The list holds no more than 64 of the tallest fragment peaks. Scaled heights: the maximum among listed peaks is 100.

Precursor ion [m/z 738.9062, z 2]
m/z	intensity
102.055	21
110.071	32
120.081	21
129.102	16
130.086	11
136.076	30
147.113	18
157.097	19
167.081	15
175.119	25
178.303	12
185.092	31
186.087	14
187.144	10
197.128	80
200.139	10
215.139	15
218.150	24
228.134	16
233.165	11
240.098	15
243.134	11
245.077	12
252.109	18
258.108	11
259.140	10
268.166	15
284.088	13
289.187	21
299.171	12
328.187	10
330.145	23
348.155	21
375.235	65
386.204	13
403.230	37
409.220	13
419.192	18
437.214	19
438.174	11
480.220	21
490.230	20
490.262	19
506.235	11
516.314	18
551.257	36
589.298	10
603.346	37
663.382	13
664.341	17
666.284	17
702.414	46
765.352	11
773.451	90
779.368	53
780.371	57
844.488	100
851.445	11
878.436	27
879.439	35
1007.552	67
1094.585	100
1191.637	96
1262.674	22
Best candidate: LTAPSYAAVIDVTR [99%]
Formula: C66H109N17O21
Backbone bonds with an ion: 11 of 13
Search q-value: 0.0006
Annotation:
102.055	21	?
110.071	32	?
120.081	21	?
129.102	16	?
130.086	11	?
136.076	30	imm Y
147.113	18	?
157.097	19	internal PS-CO
167.081	15	internal PS-H2O
175.119	25	y1
178.303	12	?
185.092	31	internal PS
186.087	14	?
187.144	10	a2
197.128	80	b2-H2O
200.139	10	?
215.139	15	b2
218.150	24	?
228.134	16	?
233.165	11	?
240.098	15	?
243.134	11	?
245.077	12	?
252.109	18	?
258.108	11	?
259.140	10	y2-NH3
268.166	15	b3-H2O
284.088	13	?
289.187	21	?
299.171	12	?
328.187	10	internal VID
330.145	23	internal PSY-H2O
348.155	21	internal PSY
375.235	65	y3
386.204	13	?
403.230	37	?
409.220	13	?
419.192	18	internal APSY
437.214	19	?
438.174	11	?
480.220	21	?
490.230	20	internal PSYAA
490.262	19	y4
506.235	11	?
516.314	18	?
551.257	36	?
589.298	10	internal PSYAAV
603.346	37	y5
663.382	13	?
664.341	17	?
666.284	17	?
702.414	46	y6
765.352	11	?
773.451	90	y7
779.368	53	?
780.371	57	?
844.488	100	y8
851.445	11	?
878.436	27	?
879.439	35	?
1007.552	67	y9
1094.585	100	y10
1191.637	96	y11
1262.674	22	y12
Probable co-eluting peptide: LGEHNIDVLEGNEQFINAAK/3 at m/z 737.71, with y1 147.113, y2 218.150, y3 289.187, y4 403.230, b4 437.214, y5 516.314, b5 551.257, y6 663.382, b6 664.341, b7 779.368, b8 878.436

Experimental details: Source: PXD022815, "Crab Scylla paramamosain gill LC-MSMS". The sample material stems from Scylla paramamosain. Label-free proteomics of mud crab gills to study responses to low (5 ppt) and high (33 ppt) salinity compared with 25 ppt control, after 6 hours and 10 days of exposure. Three individuals per group were sampled. Proteins were cut into peptides with trypsin. The fragmentation method was HCD, and the measurements were made on Orbitrap Fusion Lumos.